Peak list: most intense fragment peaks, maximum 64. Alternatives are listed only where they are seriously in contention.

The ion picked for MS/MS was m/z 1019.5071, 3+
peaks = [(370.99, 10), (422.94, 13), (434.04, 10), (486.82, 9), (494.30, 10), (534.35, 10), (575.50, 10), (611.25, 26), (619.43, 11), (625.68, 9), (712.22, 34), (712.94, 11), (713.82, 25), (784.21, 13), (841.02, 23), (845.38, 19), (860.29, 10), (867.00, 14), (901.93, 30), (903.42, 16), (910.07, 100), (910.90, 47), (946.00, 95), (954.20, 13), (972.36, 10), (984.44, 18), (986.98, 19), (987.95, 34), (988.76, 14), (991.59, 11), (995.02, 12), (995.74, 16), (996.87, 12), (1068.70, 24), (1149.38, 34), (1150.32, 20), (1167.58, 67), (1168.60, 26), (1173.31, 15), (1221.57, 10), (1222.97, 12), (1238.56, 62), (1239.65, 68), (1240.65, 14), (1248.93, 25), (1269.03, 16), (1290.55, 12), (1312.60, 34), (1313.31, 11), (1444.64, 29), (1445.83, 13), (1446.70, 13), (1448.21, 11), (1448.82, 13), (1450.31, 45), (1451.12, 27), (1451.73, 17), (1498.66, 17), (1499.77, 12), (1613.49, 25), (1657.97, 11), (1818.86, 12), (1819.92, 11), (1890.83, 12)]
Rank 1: (itraq8)-EYDELNVAPYNPVVC(cam)SGPHC(cam)K(itraq8)
Probability correct: 0.99
Also possible: none in contention
Mods: an iTRAQ 8-plex tag on the N-terminus, carbamidomethylation on C15, carbamidomethylation on C20 and an iTRAQ 8-plex tag on K21 | Molecular formula: C120[13C]14H206N34[15N]2O41S2 | Error: +0.1 ppm | Matched intensity: 43% | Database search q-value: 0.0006 | Source protein: Protein transport protein SEC23 (SEC23, P15303) | Protein positions: 42-62 | Neutral mass: 3055.499 Da
Ion assignments:
mz,ion
434.04,b1
611.25,y2
712.22,b3
713.82,y10-H2O++
845.38,y4
910.07,y13++
954.20,b5 or b14++
972.36,y6-NH3
995.02,y15++
1149.38,y7
1150.32,y7 13C
1167.58,b7
1168.60,b7 13C
1173.31,y18++
1221.57,b8-NH3 or y19-H2O++
1238.56,b8
1312.60,y20++
1444.64,y10
1445.83,y10 13C
1498.66,b10
1499.77,b10 13C
1818.86,y13
1819.92,y13 13C

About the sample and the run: Sample source (organism): Saccharomyces cerevisiae. For digestion, trypsin was used. These are CID spectra. Low-resolution MS/MS; allow 0.5 m/z on fragment masses.